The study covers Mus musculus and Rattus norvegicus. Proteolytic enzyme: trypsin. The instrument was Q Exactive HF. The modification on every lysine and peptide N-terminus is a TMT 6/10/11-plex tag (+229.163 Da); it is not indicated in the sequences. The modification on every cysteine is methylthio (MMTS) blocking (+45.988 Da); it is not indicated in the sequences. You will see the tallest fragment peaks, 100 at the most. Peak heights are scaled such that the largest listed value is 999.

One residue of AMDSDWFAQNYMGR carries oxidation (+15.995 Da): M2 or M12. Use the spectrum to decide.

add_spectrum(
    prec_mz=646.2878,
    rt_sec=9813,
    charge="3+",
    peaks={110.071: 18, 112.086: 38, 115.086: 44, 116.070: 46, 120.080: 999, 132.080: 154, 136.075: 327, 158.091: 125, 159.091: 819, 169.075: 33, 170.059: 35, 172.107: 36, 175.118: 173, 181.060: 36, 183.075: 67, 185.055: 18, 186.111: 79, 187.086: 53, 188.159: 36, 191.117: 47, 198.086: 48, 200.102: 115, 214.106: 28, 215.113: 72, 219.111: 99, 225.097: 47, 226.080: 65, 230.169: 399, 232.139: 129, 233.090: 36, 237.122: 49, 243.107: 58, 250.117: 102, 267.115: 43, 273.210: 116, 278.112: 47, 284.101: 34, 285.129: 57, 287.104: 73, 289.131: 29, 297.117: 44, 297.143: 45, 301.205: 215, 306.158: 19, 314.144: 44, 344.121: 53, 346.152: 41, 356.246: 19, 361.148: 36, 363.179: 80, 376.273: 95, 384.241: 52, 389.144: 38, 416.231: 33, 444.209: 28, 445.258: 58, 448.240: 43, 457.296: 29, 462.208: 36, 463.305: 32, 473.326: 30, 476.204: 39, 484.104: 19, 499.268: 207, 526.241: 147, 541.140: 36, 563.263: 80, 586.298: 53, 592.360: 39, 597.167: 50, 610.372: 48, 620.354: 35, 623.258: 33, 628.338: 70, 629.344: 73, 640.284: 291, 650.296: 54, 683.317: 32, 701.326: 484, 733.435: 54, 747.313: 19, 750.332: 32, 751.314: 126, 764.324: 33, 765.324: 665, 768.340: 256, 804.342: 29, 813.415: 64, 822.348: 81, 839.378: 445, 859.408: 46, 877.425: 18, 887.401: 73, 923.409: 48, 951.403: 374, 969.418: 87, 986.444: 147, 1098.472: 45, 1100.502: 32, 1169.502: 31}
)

M2 carries the modification: AM[Oxidation]DSDWFAQNYMGR. Putting the modification on M2 matches b5 at 765.324, y7 at 839.378 and b6 at 951.403; putting it on M12 does not.

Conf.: confident, 99%
Ion assignments: 120.08 -> imm F; 159.09 -> imm W; 765.32 -> b5; 701.33 -> b5-CH4SO; 839.38 -> y7; 230.17 -> cleaved tag; 951.40 -> b6; 136.08 -> imm Y; 640.28 -> y5; 768.34 -> y6; 301.21 -> b1; 499.27 -> b3-CH4SO; 175.12 -> y1; 526.24 -> y4; 986.44 -> y8; 232.14 -> y2; 751.31 -> y6-NH3; 158.09 -> y1-NH3; 273.21 -> a1; 200.10 -> int(AQ); 250.12 -> int(NY-CO); 219.11 -> int(FA); 969.42 -> y8-NH3; 822.35 -> y7-NH3; 363.18 -> y3; 563.26 -> b3; 887.40 -> b6-CH4SO; 215.11 -> y2-NH3; 243.11 -> int(QN); 650.30 -> b4; 586.30 -> b4-CH4SO; 384.24 -> b2-CH4SO; 923.41 -> a6; 191.12 -> int(FA-CO); 278.11 -> int(NY); 1098.47 -> b7; 314.14 -> int(AQN); 448.24 -> b2; 346.15 -> y3-NH3; 112.09 -> imm R-NH3; 389.14 -> int(SDW); 172.11 -> int(AQ-CO); 623.26 -> y5-NH3; 1169.50 -> b8; 747.31 -> b5-H2O